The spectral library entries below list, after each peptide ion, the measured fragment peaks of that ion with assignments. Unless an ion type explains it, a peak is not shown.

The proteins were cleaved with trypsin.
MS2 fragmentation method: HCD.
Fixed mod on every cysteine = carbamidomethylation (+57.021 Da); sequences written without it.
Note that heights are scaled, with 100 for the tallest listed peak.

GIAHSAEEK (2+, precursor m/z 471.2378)
84.045	8	imm(E-H2O)
84.082	35	imm(K-NH3)
86.097	18	imm(L/I)
102.055	12	imm(E)
110.072	51	imm(H)
129.103	39	y(1)-H2O
130.087	28	y(1)-NH3
143.118	100	a(2)
147.113	34	y(1)
171.113	35	b(2)
181.108	8	internal AH-CO
209.104	17	internal AH
225.099	9	internal HS
258.145	29	y(2)-H2O
276.156	27	y(2)
341.661	13	y(6)-H2O²⁺
350.667	26	y(6)²⁺
379.208	9	b(4)
386.185	26	y(7)²⁺
466.235	8	b(5)
476.234	8	y(4)
563.269	36	y(5)
700.325	19	y(6)
771.361	24	y(7)
Chance of being right: 99%

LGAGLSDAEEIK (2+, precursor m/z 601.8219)
84.045	10	imm(E-H2O)
84.082	11	imm(K-NH3)
86.097	100	imm(L/I)
102.056	8	imm(E)
129.102	13	y(1)-H2O
130.086	8	y(1)-NH3
143.118	8	a(2)
147.113	14	y(1)
171.113	24	b(2)
186.087	4	internal GAG
242.150	7	b(3)
260.198	10	y(2)
271.177	6	a(4)
299.171	6	b(4)
589.323	5	y(5)
791.376	17	y(7)
961.479	8	y(9)
1089.548	9	y(11)
Chance of being right: 90%

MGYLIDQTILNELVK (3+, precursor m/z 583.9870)
129.102	22	y(1)-H2O
130.086	27	y(1)-NH3
136.076	58	imm(Y)
147.113	41	y(1)
189.070	14	b(2)
246.182	21	y(2)
334.176	27	internal GYL
352.133	57	b(3)
357.177	56	internal IDQ
359.266	9	y(3)
437.220	20	a(4)
447.262	9	internal GYLI
456.245	8	internal NELV
465.220	27	b(4)
470.261	20	internal LIDQ
488.306	9	y(4)
578.302	12	b(5)
602.350	34	y(5)
715.434	100	y(6)
828.520	29	y(7)
904.431	8	b(8)-H2O
929.563	14	y(8)
Chance of being right: 99%

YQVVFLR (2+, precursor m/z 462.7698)
72.082	24	imm(V)
84.045	3	imm(Q-NH3)
86.097	29	imm(L/I)
101.072	3	imm(Q)
120.081	12	imm(F)
136.076	100	imm(Y)
158.093	2	y(1)-NH3
171.149	2	internal VV-CO
175.119	15	y(1)
199.145	2	internal VV
200.139	2	internal QV-CO
228.135	2	internal QV
233.165	3	internal FL-CO
247.144	1	internal VF
261.160	2	internal FL
264.134	2	a(2)
271.176	5	y(2)-NH3
275.103	7	b(2)-NH3
288.204	3	y(2)
292.129	19	b(2)
346.213	2	internal VVF
391.197	2	b(3)
418.246	5	y(3)-NH3
435.272	9	y(3)
534.341	17	y(4)
633.409	41	y(5)
744.441	11	y(6)-NH3
761.469	7	y(6)
Chance of being right: 99%